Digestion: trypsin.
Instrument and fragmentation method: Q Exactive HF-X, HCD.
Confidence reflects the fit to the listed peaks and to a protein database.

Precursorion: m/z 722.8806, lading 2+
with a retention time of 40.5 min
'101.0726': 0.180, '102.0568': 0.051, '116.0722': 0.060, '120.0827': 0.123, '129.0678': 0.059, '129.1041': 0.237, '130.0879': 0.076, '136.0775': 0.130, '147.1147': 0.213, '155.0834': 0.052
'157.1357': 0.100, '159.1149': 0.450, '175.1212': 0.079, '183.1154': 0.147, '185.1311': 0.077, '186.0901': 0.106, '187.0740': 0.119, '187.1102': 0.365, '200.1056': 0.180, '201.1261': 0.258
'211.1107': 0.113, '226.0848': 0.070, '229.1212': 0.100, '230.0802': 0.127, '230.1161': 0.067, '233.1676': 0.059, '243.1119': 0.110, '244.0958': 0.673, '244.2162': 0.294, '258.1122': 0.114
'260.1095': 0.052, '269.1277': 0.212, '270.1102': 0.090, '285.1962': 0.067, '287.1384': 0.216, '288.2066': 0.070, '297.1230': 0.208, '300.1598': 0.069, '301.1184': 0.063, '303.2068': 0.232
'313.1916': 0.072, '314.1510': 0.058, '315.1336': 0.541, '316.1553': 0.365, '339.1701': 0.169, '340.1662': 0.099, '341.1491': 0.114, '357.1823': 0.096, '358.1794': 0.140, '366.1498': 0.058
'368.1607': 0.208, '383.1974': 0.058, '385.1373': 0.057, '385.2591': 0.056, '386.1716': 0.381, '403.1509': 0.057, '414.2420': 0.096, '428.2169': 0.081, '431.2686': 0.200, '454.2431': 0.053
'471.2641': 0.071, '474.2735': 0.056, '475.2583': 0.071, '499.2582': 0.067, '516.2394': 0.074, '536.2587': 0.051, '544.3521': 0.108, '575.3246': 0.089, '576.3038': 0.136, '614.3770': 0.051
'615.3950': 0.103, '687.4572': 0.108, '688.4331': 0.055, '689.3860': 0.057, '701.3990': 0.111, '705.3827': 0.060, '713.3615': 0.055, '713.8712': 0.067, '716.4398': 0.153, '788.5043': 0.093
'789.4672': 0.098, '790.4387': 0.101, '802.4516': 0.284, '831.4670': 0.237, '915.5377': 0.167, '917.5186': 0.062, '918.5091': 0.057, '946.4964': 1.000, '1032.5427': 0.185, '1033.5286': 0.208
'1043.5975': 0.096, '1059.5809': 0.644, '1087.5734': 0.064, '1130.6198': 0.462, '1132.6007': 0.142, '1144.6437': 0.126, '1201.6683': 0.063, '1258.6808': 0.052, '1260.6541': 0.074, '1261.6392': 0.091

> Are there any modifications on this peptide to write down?
Yes, deamidation on N2.

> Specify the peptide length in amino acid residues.
Residues: 15.

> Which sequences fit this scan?
AN[Deamidated]GAAIDDTAIQGVK - 98%

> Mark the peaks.
147.1147	y1
303.2068	y3
431.2686	y4
544.3521	y5
615.3950	y6
716.4398	y7
831.4670	y8
946.4964	y9
1059.5809	y10
1130.6198	y11
1201.6683	y12
1258.6808	y13
187.0740	b2
244.0958	b3
315.1336	b4
386.1716	b5
499.2582	b6
129.1041	y1-H2O
130.0879	y1-NH3
285.1962	y3-H2O
414.2420	y4-NH3
226.0848	b3-H2O
297.1230	b4-H2O
368.1607	b5-H2O
287.1384	a4
358.1794	a5
471.2641	a6
713.8712	precursor-H2O^2+
200.1056	int. GAA
300.1598	int. AID
313.1916	int. AIQ
403.1509	int. DDTA
101.0726	Q immonium

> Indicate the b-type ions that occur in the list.
b2, b3, b4, b5 and b6.

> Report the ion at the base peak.
m/z 946.4964, ion y9, the last 9 residues (DDTAIQGVK), charge 1+.

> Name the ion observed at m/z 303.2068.
That peak, m/z 303.2068, is y3: the last 3 residues (GVK), charge 1+.

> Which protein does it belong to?
PTS system, mannose-specific IID component (C122C_1461, A0ABP2B9M2, Leuconostoc gasicomitatum), residues 87 to 101; it is shared, with other genes numbering 1.